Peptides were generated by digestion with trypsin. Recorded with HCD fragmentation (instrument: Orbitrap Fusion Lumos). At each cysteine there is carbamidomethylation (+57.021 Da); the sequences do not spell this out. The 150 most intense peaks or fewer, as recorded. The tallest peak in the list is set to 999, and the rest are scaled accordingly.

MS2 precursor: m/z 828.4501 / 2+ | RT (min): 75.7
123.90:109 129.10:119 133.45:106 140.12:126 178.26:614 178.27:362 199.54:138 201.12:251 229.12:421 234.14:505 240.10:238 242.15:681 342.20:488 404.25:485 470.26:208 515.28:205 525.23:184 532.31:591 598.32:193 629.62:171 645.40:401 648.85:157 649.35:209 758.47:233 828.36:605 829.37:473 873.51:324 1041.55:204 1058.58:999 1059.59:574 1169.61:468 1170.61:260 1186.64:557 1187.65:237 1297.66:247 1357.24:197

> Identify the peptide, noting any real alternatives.
LDLQQGQDLLQGLSK 0.99

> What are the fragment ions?
129.10 -> y1-18; 201.12 -> a2; 229.12 -> b2; 234.14 -> y2; 242.15 -> int. LQ; 342.20 -> b3; 404.25 -> y4; 470.26 -> b4; 515.28 -> y5-17; 532.31 -> y5; 598.32 -> b5; 645.40 -> y6; 648.85 -> y12-18^2; 649.35 -> y12-17^2; 758.47 -> y7; 873.51 -> y8; 1041.55 -> y10-17; 1058.58 -> y10; 1059.59 -> y10 iso1; 1169.61 -> y11-17; 1170.61 -> y11-17 iso1; 1186.64 -> y11; 1187.65 -> y11 iso1; 1297.66 -> y12-17

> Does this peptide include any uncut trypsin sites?
Missed sites: 0.

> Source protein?
Putative helicase MOV-10 (Mov10, P23249), residues 954 to 968.

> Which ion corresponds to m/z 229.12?
m/z 229.12 is b2: the first 2 residues (LD), charge 1+.

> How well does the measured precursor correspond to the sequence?
The deviation from the calculated m/z of 828.4518 is -2.0 ppm.